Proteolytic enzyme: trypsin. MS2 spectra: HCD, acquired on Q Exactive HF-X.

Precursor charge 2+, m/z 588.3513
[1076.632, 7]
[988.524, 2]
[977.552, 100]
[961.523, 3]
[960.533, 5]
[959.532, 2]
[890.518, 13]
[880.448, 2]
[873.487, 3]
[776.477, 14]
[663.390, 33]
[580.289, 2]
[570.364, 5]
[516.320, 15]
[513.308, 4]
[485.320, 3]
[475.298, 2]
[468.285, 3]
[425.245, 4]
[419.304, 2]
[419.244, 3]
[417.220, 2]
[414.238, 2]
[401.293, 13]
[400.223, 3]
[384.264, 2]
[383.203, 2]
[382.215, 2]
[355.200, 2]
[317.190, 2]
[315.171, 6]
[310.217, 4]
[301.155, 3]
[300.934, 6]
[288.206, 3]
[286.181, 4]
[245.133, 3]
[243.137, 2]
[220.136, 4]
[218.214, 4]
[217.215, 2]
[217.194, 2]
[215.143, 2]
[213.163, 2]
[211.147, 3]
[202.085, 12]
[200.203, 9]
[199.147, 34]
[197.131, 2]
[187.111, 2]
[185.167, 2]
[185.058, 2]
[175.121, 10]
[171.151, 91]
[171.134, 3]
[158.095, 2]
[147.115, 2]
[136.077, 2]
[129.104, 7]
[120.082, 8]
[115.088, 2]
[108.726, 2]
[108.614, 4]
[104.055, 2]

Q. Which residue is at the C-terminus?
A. R = arginine.

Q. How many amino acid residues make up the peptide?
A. 10 amino acid residues.

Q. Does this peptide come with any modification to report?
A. Modifications to report: none.

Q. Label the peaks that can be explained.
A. {"immonium F": 120.082, "y_1-17": 158.095, "a_2": 171.151, "y_1": 175.121, "internal VS": 187.111, "b_2": 199.147, "internal SN": 202.085, "b_3": 286.181, "y_2": 288.206, "internal VSN": 301.155, "internal SNL": 315.171, "b_4-18": 382.215, "y_3-17": 384.264, "b_4": 400.223, "y_3": 401.293, "internal VSNL": 414.238, "b_5": 513.308, "y_4": 516.320, "y_5": 663.390, "y_6": 776.477, "y_7-17": 873.487, "y_7": 890.518, "y_8-18": 959.532, "y_8-17": 960.533, "y_8": 977.552, "y_9": 1076.632}

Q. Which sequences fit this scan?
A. VVSNLFDLLR, probability 0.99

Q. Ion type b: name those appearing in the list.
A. b2, b3, b4 and b5.

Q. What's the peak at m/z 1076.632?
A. The signal at m/z 1076.632 is annotated y_9: the last 9 residues (VSNLFDLLR), charge 1+.